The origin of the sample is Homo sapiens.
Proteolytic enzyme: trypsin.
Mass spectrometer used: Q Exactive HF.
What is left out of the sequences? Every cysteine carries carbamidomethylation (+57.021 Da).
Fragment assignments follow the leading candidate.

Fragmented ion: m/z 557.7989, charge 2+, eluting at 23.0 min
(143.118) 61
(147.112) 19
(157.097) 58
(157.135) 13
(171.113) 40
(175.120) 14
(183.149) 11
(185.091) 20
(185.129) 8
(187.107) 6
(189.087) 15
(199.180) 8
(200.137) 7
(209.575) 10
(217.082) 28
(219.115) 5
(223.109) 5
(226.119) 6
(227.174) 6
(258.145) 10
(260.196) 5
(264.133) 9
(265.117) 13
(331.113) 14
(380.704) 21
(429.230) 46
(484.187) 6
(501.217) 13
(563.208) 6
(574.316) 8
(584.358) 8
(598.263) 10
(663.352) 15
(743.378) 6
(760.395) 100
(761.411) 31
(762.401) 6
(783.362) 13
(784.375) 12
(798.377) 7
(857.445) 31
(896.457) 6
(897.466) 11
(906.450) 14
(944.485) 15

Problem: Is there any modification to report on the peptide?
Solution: No modifications to list.

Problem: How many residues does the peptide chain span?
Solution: A total of 11 residues.

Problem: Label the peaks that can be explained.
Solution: 143.12 a2, 147.11 y1, 157.10 internal SP-CO, 171.11 b2, 185.09 internal SP, 187.11 internal VS, 258.15 b3, 260.20 y2, 380.70 y7++, 429.23 y8++, 598.26 internal PPASNM, 663.35 y6, 743.38 y7-NH3, 760.40 y7, 857.45 y8, 944.49 y9

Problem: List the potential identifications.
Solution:
1. AVSPPASNMLK (secure, 99%)

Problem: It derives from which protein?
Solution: Cysteine-rich secretory protein 2 (CRISP2, P16562), residues 50 to 60.

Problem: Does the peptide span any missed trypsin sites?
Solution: No missed sites.